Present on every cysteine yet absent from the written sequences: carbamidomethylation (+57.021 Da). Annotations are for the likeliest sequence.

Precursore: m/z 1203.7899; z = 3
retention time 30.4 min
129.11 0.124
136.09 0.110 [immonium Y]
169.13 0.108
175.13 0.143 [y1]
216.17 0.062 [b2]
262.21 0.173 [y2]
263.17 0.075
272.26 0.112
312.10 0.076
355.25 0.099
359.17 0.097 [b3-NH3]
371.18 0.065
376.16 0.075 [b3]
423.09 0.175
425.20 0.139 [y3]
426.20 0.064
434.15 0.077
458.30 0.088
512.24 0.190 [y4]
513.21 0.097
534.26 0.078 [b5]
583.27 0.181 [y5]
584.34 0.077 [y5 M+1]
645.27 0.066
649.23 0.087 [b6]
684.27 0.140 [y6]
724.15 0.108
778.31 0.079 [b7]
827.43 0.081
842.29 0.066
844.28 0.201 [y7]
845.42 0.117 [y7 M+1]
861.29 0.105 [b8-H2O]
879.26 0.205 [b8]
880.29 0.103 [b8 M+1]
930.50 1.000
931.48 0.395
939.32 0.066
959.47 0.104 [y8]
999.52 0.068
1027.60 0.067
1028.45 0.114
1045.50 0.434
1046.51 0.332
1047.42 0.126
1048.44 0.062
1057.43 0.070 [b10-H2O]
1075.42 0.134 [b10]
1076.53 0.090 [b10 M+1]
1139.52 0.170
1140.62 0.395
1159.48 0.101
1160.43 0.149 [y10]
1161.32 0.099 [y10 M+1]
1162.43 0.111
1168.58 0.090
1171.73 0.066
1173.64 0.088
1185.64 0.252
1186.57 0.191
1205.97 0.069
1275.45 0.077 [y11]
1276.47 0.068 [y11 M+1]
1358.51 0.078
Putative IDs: {"SKCSADETPVCCCM(+15.99)DVGTIM(+15.99)DNSDCTASYSR": 0.99}
Modified residues: oxidation on M14 and oxidation on M20; Theoretical neutral mass: 3608.3598 Da; Precursor error: -3.3 ppm; Share of listed intensity explained: 35%; Bonds covered: 17 of 30; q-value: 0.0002; Protein: UPF0381 protein YfcZ (yfcZ, P0AD33); Location: 2-32; Organism: Escherichia coli; Stretches of unproven order: S1-K2, S4-A5, P9-V10, C11-M20, N22-S23

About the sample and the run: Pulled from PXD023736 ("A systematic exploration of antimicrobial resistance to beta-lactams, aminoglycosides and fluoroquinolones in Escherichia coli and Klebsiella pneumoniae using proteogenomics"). Species of origin: Escherichia coli. Experimental condition: material: cell pellet; medium: Mueller-Hinton II broth; time: overnight culture. Peptides were generated by digestion with trypsin. Recorded with HCD fragmentation (instrument: Orbitrap Fusion Lumos). Fragment masses are of low resolution, good to about 0.5 m/z.